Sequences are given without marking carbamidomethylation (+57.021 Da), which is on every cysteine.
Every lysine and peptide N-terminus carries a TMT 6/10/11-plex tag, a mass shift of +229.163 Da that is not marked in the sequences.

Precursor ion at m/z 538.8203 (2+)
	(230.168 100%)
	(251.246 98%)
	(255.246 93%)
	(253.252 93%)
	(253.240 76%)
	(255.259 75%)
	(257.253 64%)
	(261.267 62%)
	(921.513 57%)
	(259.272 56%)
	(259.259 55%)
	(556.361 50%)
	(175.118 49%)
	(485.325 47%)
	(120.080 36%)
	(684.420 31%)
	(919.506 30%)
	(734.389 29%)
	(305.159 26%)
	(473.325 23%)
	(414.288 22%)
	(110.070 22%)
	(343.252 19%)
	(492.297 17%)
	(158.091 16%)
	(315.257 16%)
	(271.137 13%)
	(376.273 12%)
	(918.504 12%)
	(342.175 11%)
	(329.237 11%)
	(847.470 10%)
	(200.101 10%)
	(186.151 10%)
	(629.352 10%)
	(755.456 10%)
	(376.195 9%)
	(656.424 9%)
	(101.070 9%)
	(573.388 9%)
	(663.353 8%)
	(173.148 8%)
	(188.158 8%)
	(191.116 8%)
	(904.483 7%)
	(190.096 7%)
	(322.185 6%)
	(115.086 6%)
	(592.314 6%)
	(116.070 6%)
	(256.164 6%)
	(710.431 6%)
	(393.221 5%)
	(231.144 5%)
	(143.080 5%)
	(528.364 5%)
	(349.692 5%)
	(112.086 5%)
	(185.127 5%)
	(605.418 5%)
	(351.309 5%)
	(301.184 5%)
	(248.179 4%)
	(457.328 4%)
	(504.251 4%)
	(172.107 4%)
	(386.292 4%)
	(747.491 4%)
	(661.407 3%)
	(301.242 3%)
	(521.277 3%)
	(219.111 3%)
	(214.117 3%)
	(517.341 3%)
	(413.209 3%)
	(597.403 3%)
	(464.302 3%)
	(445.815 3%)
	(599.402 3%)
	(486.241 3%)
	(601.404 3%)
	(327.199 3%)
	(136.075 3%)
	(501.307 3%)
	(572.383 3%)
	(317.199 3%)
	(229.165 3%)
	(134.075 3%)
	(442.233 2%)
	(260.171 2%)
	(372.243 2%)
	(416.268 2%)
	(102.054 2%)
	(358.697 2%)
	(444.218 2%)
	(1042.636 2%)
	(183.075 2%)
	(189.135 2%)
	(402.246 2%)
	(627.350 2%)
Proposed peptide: LAAAQAFR 99%
Modified residues: only the fixed ones
Share of listed intensity explained: 34%
Cleavages seen: 7 of 7
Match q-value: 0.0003
Order not fixed by the main ion series: none
Peak assignments: tag ion (230.168); b4 (556.361); y1 (175.118); b3 (485.325); immonium F (120.080); b5 (684.420); y7 (734.389); y2-17 (305.159); b2 (414.288); b1 (343.252); y1-17 (158.091); a1 (315.257); internal AAQ (271.137); internal AAAQ (342.175); b6 (755.456); y3-17 (376.195); a5 (656.424); immonium Q (101.070); y6 (663.353); y2 (322.185); y5 (592.314); y3 (393.221); a4 (528.364); immonium R-17 (112.086); a3 (457.328); y4-17 (504.251); a2 (386.292); y4 (521.277); internal AAA (214.117)

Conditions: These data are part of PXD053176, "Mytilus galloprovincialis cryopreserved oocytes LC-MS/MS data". Sample: Mytilus galloprovincialis. Experimental condition: material: oocytes; multiplexed conditions: seawater control, DMSO 1.5 M, ethylene glycol 1.5 M, each cryoprotectant with flash freezing or monitored slow freezing; fraction: 7. Proteolytic enzyme: trypsin. Data acquired on LTQ Orbitrap Elite.